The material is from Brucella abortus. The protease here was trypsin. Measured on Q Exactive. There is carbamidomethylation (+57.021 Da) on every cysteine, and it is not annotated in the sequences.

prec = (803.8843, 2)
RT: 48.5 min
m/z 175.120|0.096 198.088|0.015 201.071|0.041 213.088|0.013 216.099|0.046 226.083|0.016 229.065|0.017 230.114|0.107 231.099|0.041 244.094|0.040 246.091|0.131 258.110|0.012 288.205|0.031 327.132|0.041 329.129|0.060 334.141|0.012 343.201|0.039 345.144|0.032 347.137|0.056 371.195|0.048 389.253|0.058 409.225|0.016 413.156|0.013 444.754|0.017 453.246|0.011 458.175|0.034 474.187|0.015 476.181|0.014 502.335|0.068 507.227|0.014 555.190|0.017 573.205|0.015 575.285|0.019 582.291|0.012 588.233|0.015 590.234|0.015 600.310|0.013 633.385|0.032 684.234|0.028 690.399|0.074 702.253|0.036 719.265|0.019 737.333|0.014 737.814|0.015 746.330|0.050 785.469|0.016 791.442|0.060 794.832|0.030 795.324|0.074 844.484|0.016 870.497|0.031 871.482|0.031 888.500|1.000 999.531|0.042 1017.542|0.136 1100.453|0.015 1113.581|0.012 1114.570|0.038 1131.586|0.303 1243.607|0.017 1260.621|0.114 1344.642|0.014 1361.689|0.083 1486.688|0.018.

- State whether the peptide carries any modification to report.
  Negative.

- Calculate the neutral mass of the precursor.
  Subtract 1.00728 from the m/z and multiply the result by 2: 1605.754 Da.

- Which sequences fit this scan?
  {"MNTENEPTGMLTIR": "confident"}

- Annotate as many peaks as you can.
  175.120 -> y1; 198.088 -> int NT-H2O; 213.088 -> int TE-H2O; 216.099 -> int NT; 226.083 -> int EN-H2O; 229.065 -> b2-NH3; 231.099 -> int TE; 244.094 -> int EN; 246.091 -> b2; 288.205 -> y2; 327.132 -> int NTE-H2O; 329.129 -> b3-H2O; 345.144 -> int NTE; 347.137 -> b3; 389.253 -> y3; 444.754 -> y8²⁺; 458.175 -> b4-H2O; 474.187 -> int TENE; 476.181 -> b4; 502.335 -> y4; 573.205 -> b5-NH3; 590.234 -> b5; 633.385 -> y5; 690.399 -> y6; 702.253 -> b6-NH3; 719.265 -> b6; 791.442 -> y7; 870.497 -> y8-H2O; 871.482 -> y8-NH3; 888.500 -> y8; 999.531 -> y9-H2O; 1017.542 -> y9; 1113.581 -> y10-H2O; 1114.570 -> y10-NH3; 1131.586 -> y10; 1243.607 -> y11-NH3; 1260.621 -> y11; 1344.642 -> y12-NH3; 1361.689 -> y12

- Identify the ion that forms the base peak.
  The ion y8 gives the peak at m/z 888.500; it corresponds to the last 8 residues (PTGMLTIR), charge 1+.